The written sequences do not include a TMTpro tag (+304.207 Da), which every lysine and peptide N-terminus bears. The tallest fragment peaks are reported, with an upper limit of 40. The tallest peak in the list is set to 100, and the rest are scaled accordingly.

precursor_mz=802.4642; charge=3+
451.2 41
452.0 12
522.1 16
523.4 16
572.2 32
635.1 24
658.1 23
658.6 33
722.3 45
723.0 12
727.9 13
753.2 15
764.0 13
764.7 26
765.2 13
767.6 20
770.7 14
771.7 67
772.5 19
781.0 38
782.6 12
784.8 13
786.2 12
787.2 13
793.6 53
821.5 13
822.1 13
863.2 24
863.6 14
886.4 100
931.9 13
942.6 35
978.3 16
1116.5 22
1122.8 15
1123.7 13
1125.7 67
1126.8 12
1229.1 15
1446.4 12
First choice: KYQDGDQVVEIAK
Reliability: almost certain
Close rivals: none found
Modifications: only the fixed ones
Formula: C89[13C]21H180N20[15N]6O32
Theoretical neutral mass: 2404.3784 Da
Matched intensity: 48%
Cleavages seen: 9 of 12
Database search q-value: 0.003
Residues the ladder does not order: K1-Y2, Q3-D4, G5-D6
Marked peaks: 451.2: y1 | 522.1: y2 | 572.2: b4++ | 635.1: y3 | 658.6: b6++ | 722.3: b7++ | 753.2: y11++ | 764.0: y4 | 771.7: b8++ | 821.5: b9++ | 863.2: y5 | 886.4: b10++ | 942.6: b11++ | 978.3: b12++

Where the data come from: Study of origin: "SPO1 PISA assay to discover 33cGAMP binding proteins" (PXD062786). Sampled organism(s): Bacillus phage SPO1. The sample: material: phage-infected cell lysate; extract: soluble protein after heat treatment (PISA); multiplexed conditions: buffer control, 3′3′-cGAMP 200 µM, 3′3′-cGG 200 µM; heat gradient 48–58 °C. Protease used: trypsin. The measurements used Orbitrap Eclipse as the mass spectrometer and CID for fragmentation. MS2 resolution: low (0.5 m/z tolerance).